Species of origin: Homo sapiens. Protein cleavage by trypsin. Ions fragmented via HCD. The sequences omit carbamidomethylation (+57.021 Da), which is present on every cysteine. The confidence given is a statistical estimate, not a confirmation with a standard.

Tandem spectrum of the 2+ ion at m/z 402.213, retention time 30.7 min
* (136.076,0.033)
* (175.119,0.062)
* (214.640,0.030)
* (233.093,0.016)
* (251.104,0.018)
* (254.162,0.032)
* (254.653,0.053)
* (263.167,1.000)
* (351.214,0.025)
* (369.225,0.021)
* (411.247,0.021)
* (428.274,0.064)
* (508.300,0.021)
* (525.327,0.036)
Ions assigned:
175.119,y1 +R
428.274,y3 +RP
525.327,y4 +P
263.167,y4++
254.162,y2-H2O
411.247,y3-NH3
508.300,y4-NH3
254.653,y4-NH3++
251.104,a2
351.214,int. PRP
136.076,Y immonium
Candidate: YN(deam)PRPR 95%
PTMs: deamidation on N2
Elemental formula: C35H54N12O10
Monoisotopic mass: 802.4086 Da
Explained intensity: 95%
Protein: Phosphatidylinositide phosphatase SAC2 (INPP5F, Q9Y2H2)
Residues: 341-346
Species: Homo sapiens